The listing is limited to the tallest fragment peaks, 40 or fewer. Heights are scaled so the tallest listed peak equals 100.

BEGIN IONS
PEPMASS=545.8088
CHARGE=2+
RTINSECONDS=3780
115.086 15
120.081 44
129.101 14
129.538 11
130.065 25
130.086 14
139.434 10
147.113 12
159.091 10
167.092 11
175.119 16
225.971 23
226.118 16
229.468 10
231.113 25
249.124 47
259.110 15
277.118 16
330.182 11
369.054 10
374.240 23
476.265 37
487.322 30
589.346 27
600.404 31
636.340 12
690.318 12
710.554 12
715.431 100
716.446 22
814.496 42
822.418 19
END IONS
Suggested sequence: EFVDLLNLK (prob. 0.99)
Modified residues: none | Molecular formula: C51H83N11O15 | Calculated monoisotopic mass: 1089.6070 Da | Precursor error: -3.6 ppm | Cleavages seen: 6 of 8 | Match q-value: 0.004 | Neutral mass: 1089.603 Da
Peak identities:
ion	m/z
y1	147.113
y3	374.240
y4	487.322
y5	600.404
y6	715.431
y7	814.496
b2	277.118
y1-H2O	129.101
y1-NH3	130.086
b2-H2O	259.110
a2	249.124
F immonium	120.081

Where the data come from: This one is from Scophthalmus maximus. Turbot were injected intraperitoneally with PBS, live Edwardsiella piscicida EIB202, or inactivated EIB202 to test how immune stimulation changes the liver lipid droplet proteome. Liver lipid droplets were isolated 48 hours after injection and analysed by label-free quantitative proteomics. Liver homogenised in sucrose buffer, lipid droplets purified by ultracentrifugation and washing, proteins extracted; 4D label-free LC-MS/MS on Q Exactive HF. Recorded for this sample: material: liver lipid droplets; time: 48 hours post-injection; treatment: PBS injection (control). For digestion, trypsin was used. Instrument: Q Exactive HF; fragmentation: HCD.